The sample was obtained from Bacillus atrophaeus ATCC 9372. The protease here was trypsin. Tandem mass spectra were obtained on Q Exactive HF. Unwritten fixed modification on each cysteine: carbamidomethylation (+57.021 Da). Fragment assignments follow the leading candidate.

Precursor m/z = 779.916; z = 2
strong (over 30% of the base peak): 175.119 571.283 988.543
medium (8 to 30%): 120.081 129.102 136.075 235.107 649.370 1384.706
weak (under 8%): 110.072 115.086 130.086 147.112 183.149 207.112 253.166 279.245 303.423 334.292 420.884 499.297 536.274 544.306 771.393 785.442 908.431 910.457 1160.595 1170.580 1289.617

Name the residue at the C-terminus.
Arginine [R].

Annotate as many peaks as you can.
y1 +R	175.119
y4 +FVD	536.274
y5 +I	649.370
y8 +PLE	988.543
y10 +GD	1160.595
y11 +E	1289.617
b5	571.283
b8 +PLE	910.457
b12	1384.706
b2-NH3	253.166
parent-NH3(2+)	771.393
F immonium	120.081

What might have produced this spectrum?
IREGDPLEIFVDR - 0.99

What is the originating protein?
Transcriptional regulator for sigma-G-dependent genes (BATR1942_18890, A0ABM5M3G8), residues 28 to 40.

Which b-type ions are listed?
b5, b8 and b12.

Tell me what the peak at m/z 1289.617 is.
At m/z 1289.617: y11, corresponding to the last 11 residues (EGDPLEIFVDR), charge 1+.